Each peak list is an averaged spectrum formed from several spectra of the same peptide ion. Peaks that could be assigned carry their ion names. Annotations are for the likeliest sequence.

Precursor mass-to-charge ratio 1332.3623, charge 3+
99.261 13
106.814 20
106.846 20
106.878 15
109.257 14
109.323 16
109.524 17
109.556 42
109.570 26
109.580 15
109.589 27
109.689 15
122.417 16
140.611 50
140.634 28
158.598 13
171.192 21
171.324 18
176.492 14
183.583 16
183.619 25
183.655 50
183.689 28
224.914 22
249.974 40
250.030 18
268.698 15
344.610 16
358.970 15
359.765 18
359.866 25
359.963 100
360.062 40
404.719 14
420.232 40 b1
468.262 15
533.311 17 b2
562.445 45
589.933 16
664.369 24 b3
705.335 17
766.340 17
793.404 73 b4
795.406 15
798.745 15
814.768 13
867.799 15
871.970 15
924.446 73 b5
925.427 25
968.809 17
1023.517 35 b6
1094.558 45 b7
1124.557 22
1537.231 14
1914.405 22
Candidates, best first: {"[iTRAQ8plex]-DIMEMVAPAGPMYQAGTLSGNPLAMTAGIHTLK[iTRAQ8plex]": "60%", "something unlisted": "40%"}

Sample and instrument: Organism: Arabidopsis thaliana. Frag. method: HCD.